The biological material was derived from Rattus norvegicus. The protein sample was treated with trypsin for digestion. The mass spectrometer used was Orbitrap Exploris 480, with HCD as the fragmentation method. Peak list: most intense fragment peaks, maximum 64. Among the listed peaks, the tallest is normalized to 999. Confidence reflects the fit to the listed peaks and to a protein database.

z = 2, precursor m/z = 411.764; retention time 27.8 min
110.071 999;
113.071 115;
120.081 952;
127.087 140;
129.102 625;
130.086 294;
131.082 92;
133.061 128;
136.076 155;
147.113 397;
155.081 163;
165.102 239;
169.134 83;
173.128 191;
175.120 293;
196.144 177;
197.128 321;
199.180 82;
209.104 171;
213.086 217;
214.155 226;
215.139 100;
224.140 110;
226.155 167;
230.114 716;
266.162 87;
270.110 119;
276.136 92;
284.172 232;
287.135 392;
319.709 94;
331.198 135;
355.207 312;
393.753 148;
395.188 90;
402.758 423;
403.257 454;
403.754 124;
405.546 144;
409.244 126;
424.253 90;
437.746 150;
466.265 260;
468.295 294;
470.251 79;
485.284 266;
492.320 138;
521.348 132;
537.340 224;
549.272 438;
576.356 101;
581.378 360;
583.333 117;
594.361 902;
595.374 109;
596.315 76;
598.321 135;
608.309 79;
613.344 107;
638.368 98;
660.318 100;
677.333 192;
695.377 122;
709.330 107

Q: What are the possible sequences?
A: {"QLLLAHK": "99%"}

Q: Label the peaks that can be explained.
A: {"110.07": "H immonium", "129.10": "y1-H2O", "130.09": "y1-NH3", "147.11": "y1", "214.16": "a2", "224.14": "b2-H2O", "266.16": "y2-H2O", "284.17": "y2", "355.21": "y3", "402.76": "precursor-H2O(2+)", "468.30": "y4", "521.35": "b5-H2O", "581.38": "y5"}

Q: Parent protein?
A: Cyclic AMP-dependent transcription factor ATF-2 (Atf2, Q00969), residues 392 to 398; number of other genes with the same peptide: 2.

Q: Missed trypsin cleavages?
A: No site was missed.

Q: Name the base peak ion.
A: The peak at m/z 110.071 comes from H immonium, that is, the immonium ion of histidine.

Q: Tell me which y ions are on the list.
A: y1, y2, y3, y4 and y5.